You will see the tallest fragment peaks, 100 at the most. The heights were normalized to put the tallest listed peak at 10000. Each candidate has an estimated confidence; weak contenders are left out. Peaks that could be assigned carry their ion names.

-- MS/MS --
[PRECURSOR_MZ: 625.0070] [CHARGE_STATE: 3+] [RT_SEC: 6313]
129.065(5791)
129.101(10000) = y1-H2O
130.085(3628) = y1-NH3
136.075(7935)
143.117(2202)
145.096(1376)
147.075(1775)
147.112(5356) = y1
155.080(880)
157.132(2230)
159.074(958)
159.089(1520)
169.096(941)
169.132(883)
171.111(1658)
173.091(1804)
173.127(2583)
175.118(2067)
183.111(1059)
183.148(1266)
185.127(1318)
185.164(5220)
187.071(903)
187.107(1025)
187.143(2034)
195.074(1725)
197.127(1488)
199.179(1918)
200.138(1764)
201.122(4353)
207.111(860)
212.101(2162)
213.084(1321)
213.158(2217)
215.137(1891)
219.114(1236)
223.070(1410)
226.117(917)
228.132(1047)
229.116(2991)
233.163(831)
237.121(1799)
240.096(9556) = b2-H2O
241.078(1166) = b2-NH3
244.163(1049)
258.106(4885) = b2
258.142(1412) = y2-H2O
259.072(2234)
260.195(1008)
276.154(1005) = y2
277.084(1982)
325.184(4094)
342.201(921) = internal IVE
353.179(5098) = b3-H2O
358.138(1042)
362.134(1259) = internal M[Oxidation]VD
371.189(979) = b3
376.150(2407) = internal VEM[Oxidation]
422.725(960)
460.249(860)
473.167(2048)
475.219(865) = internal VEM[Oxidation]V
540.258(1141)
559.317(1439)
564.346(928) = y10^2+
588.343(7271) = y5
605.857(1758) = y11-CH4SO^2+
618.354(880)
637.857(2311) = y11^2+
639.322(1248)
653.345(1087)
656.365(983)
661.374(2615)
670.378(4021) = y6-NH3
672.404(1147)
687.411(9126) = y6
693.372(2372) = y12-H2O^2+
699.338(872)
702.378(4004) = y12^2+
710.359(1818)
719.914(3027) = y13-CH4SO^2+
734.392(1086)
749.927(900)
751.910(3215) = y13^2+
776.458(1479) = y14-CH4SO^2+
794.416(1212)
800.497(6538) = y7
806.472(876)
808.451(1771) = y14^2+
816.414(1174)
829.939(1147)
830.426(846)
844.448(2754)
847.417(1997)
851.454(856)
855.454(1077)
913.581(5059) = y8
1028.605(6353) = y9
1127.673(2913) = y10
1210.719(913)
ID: EQIVEM[Oxidation]VDLLVGRVEK (confidence 0.99)
Mods: oxidation on M6 | Molecular formula: C81H141N21O27S | Mass error: -1.9 ppm | Share of listed intensity explained: 48% | Bonds covered: 12 of 15 | Neutral mass: 1871.999 Da

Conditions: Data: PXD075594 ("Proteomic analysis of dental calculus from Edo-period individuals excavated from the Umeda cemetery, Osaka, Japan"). Calculus (<10 mg) decalcified with EDTA (Tryps-IN protocol); EDTA supernatant and washed pellet fractions digested with trypsin and Lys-C, C18 StageTip cleanup; LC-MS/MS on Orbitrap Q Exactive Plus. Recorded for this sample: organism: Homo sapiens; material: dental calculus (archaeological). Peptides were generated by digestion with trypsin. The spectra come from Q Exactive Plus, and fragmentation was by HCD.